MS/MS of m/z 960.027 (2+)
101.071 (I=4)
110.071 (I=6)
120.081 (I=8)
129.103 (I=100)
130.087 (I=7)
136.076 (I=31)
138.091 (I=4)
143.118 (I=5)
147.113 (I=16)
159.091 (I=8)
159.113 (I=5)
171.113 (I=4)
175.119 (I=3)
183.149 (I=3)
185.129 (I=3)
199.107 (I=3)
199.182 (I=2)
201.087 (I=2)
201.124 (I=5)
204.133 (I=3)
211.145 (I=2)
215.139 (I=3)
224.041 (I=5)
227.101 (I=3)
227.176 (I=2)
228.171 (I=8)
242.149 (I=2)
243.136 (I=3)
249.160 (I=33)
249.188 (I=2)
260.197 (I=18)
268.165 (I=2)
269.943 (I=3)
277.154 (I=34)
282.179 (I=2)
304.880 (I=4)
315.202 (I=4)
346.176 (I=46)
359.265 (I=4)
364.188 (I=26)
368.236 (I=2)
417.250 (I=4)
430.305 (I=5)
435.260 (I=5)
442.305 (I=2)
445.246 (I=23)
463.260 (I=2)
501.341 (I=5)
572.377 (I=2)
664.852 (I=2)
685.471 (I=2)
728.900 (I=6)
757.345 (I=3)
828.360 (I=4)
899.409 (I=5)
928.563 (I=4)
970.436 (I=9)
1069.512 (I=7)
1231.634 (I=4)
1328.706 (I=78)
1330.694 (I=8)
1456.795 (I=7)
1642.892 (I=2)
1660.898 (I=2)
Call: YISVKPGMDGWLAAAVLK
Confidence: almost certain
PTMs: none
Chemical formula: C90H143N21O23S
Theoretical neutral mass: 1918.0386 Da
Share of listed intensity explained: 81%
Bonds covered: 13 of 17
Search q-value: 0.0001
Protein: Probable oxidoreductase YyaE (yyaE, P37519)
Species: Bacillus subtilis
Observed mass: 1918.039 Da
Peak assignments:
101.071 (I=4) <none>
110.071 (I=6) <none>
120.081 (I=8) <none>
129.103 (I=100) <y1-H2O+>
130.087 (I=7) <y1-NH3+>
136.076 (I=31) <immonium Y>
138.091 (I=4) <none>
143.118 (I=5) <internal AV-CO>
147.113 (I=16) <y1+>
159.091 (I=8) <immonium W>
159.113 (I=5) <none>
171.113 (I=4) <internal AV>
175.119 (I=3) <none>
183.149 (I=3) <none>
185.129 (I=3) <internal LA>
199.107 (I=3) <none>
199.182 (I=2) <none>
201.087 (I=2) <none>
201.124 (I=5) <internal IS>
204.133 (I=3) <none>
211.145 (I=2) <none>
215.139 (I=3) <none>
224.041 (I=5) <none>
227.101 (I=3) <none>
227.176 (I=2) <none>
228.171 (I=8) <internal VK>
242.149 (I=2) <internal AAV>
243.136 (I=3) <none>
249.160 (I=33) <a2+>
249.188 (I=2) <none>
260.197 (I=18) <y2+>
268.165 (I=2) <none>
269.943 (I=3) <none>
277.154 (I=34) <b2+>
282.179 (I=2) <none>
304.880 (I=4) <none>
315.202 (I=4) <internal SVK>
346.176 (I=46) <b3-H2O+>
359.265 (I=4) <y3+>
364.188 (I=26) <b3+>
368.236 (I=2) <none>
417.250 (I=4) <none>
430.305 (I=5) <y4+>
435.260 (I=5) <a4+>
442.305 (I=2) <none>
445.246 (I=23) <b4-H2O+>
463.260 (I=2) <b4+>
501.341 (I=5) <y5+>
572.377 (I=2) <y6+>
664.852 (I=2) <y13++>
685.471 (I=2) <y7+>
728.900 (I=6) <y14++>
757.345 (I=3) <none>
828.360 (I=4) <none>
899.409 (I=5) <none>
928.563 (I=4) <y9+>
970.436 (I=9) <none>
1069.512 (I=7) <none>
1231.634 (I=4) <y12+>
1328.706 (I=78) <y13+>
1330.694 (I=8) <none>
1456.795 (I=7) <y14+>
1642.892 (I=2) <y16+>
1660.898 (I=2) <none>

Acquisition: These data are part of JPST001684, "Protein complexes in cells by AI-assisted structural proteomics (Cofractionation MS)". Organism of origin: Bacillus subtilis subsp. subtilis str. 168. Sample details: strain: 168. Peptides were produced with trypsin as the protease. Tandem mass spectra were obtained on Q Exactive.